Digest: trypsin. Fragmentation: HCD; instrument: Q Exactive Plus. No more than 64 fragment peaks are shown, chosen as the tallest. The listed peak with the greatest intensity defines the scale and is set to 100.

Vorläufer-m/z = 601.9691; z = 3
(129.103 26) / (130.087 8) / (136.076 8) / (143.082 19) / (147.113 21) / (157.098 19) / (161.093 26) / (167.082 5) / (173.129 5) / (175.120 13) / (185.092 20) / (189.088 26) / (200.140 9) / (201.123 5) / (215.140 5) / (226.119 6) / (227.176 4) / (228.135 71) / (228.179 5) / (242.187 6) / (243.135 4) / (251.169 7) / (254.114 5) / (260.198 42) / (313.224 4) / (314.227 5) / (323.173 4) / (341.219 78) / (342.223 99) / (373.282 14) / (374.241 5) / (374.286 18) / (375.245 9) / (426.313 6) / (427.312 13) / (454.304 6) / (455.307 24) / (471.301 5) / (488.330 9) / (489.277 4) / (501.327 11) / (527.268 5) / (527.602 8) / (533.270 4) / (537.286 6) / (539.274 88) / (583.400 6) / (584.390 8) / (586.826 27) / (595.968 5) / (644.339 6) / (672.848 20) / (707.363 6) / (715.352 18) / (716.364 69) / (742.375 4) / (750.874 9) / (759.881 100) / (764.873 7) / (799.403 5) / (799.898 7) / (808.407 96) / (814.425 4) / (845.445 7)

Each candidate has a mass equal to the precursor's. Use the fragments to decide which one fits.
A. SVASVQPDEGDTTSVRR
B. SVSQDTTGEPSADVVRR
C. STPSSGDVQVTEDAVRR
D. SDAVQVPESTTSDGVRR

C; STPSSGDVQVTEDAVRR. Looking at matched b and y ions, we get 1 for A, 2 for B, 11 for C and 2 for D.

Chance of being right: 99%
Fragment ions: 175.12 is y1, 501.33 is y4, 251.17 is y4(2+), 537.29 is y9(2+), 586.83 is y10(2+), 644.34 is y11(2+), 672.85 is y12(2+), 716.36 is y13(2+), 759.88 is y14(2+), 808.41 is y15(2+), 539.27 is y15(3+), 189.09 is b2, 707.36 is y13-H2O(2+), 750.87 is y14-H2O(2+), 799.40 is y15-H2O(2+), 799.90 is y15-NH3(2+), 161.09 is a2, 595.97 is prec-H2O(3+)